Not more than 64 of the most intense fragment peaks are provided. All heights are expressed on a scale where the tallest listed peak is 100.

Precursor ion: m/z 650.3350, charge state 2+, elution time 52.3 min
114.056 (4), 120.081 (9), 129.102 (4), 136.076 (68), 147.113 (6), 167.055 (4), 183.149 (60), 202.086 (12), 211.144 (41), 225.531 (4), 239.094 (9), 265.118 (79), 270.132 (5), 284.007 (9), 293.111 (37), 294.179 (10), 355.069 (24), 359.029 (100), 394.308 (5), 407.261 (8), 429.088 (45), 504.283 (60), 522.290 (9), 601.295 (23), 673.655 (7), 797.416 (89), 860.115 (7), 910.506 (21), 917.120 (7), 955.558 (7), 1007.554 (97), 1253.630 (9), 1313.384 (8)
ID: YEPIFQDIFK
Probability correct: 0.99
Not ruled out: none found
PTMs: none; Elemental formula: C64H90N12O17; Explained intensity: 70%; Species: Homo sapiens; Observed mass: 1298.655 Da
Peaks accounted for:
| m/z | ion |
|---|---|
| 120.08 | immonium F |
| 129.10 | y1-H2O |
| 136.08 | immonium Y |
| 147.11 | y1 |
| 183.15 | internal PI-CO |
| 211.14 | internal PI |
| 265.12 | a2 |
| 293.11 | b2 |
| 294.18 | y2 |
| 407.26 | y3 |
| 504.28 | y8^2 |
| 522.29 | y4 |
| 601.30 | internal PIFQD |
| 797.42 | y6 |
| 910.51 | y7 |
| 1007.55 | y8 |

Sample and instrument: The sample was taken from Homo sapiens. Digested with trypsin. The experiment used HCD for fragmentation.